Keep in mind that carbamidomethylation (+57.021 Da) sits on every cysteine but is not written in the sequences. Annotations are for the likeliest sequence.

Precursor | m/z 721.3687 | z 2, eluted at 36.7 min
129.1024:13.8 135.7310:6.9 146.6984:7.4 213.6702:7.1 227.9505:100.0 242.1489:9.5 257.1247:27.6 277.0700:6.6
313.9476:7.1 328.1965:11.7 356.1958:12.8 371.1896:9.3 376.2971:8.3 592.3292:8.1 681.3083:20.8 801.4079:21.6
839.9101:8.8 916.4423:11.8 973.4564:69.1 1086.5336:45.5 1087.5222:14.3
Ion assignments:
801.4079 y7
916.4423 y8
973.4564 y9
1086.5336 y10
257.1247 b3
356.1958 b4
242.1489 int. LQ
Candidate peptides:
1) AANVLGDACGLQPR, 0.90
Modifications: only the fixed ones | Formula: C59H100N20O20S | Error: +5.9 ppm | Matched intensity: 46% | Source protein: medium-chain acyl-CoA ligase (Acsm5, A0AAX6R010) | Protein's organism: Heterocephalus glaber | Measured neutral mass: 1440.723 Da

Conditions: Species listed for the study: Mus musculus and Heterocephalus glaber. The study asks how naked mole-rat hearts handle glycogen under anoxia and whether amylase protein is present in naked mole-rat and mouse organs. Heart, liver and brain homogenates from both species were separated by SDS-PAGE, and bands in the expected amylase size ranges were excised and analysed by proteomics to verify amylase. Conditions of this sample: extract: in-gel tryptic digest. Proteolysis: trypsin. Instrument: Orbitrap Exploris 480, HCD.